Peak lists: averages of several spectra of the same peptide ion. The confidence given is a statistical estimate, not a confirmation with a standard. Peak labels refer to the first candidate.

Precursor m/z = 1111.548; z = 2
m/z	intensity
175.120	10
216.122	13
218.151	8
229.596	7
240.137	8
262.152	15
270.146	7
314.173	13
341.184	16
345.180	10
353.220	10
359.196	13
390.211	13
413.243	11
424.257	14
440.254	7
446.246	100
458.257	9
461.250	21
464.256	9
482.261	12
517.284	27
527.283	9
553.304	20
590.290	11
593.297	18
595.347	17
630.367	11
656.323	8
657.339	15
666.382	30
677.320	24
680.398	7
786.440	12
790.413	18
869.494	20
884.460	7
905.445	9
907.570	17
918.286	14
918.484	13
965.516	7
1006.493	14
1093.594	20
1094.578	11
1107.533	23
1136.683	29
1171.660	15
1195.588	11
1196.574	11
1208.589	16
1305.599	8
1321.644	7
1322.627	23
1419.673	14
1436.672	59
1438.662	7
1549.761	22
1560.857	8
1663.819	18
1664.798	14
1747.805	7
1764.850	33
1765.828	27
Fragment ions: 175.120 (y_1), 262.152 (y_2), 390.211 (y_3), 461.250 (y_4), 590.290 (y_5), 677.320 (y_6), 790.413 (y_7), 905.445 (y_8), 1006.493 (y_9), 1107.533 (y_10), 1208.589 (y_11), 1322.627 (y_12), 1436.672 (y_13), 1549.761 (y_14), 1663.819 (y_15), 1764.850 (y_16), 359.196 (b_4), 458.257 (b_5), 786.440 (b_8), 1305.599 (y_12-NH3), 1419.673 (y_13-NH3), 1747.805 (y_16-NH3), 270.146 (b_3-H2O), 341.184 (b_4-H2O), 440.254 (b_5-H2O), 656.323 (b_7-NH3), 345.180 (int SSAV), 1664.798 (y_15 isotope), 1765.828 (y_16 isotope)
Rank 1: LSSAVTNLNNTTTN(deam)LSEAQSR
Posterior probability: 99%
Modified residues: deamidation on N14; Formula: C89H152N28O38; Calculated monoisotopic mass: 2221.0822 Da; Share of listed intensity explained: 46%; Order not fixed by the main ion series: L1-A4

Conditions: The biological source of the sample is Escherichia coli. Acquired with HCD fragmentation.